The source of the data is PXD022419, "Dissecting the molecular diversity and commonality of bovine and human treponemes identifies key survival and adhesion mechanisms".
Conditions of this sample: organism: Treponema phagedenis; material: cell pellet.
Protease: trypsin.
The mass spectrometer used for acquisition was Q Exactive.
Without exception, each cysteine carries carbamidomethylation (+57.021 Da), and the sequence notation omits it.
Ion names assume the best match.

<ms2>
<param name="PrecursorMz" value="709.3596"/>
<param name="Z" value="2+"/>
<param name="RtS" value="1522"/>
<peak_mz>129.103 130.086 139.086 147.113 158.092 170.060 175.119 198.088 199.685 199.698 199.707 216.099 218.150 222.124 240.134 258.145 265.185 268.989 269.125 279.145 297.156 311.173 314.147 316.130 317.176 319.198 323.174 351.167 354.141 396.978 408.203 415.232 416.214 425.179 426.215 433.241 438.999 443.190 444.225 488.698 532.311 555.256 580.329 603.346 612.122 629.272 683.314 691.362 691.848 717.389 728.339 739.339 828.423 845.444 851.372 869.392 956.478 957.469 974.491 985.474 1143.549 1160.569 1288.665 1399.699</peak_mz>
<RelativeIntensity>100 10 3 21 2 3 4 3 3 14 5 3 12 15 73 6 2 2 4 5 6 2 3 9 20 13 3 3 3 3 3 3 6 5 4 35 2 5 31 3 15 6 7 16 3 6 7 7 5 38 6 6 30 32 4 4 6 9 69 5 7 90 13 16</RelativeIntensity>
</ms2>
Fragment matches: 129.103: y1-H2O; 1160.569: y10; 240.134: b2-H2O; 974.491: y9; 717.389: y7; 433.241: y4; 845.444: y8; 444.225: b3; 828.423: y8-NH3; 147.113: y1; 603.346: y6; 532.311: y5; 319.198: y3; 1288.665: y11; 218.150: y2; 130.086: y1-NH3; 316.130: int(WE); 957.469: y9-NH3; 1143.549: y10-NH3; 683.314: b5-H2O; 416.214: y4-NH3; 555.256: b4-H2O; 956.478: y9-H2O; 258.145: b2; 985.474: b8; 443.190: int(EQNA); 426.215: b3-H2O; 314.147: int(QNA); 198.088: int(NT-H2O); 415.232: y4-H2O; 216.099: int(NT)
Candidates:
1. EKWEQNAVNTAK - 0.99
Calculated monoisotopic mass: 1416.6997 Da
Precursor mass error: +3.5 ppm
Measured neutral mass: 1416.705 Da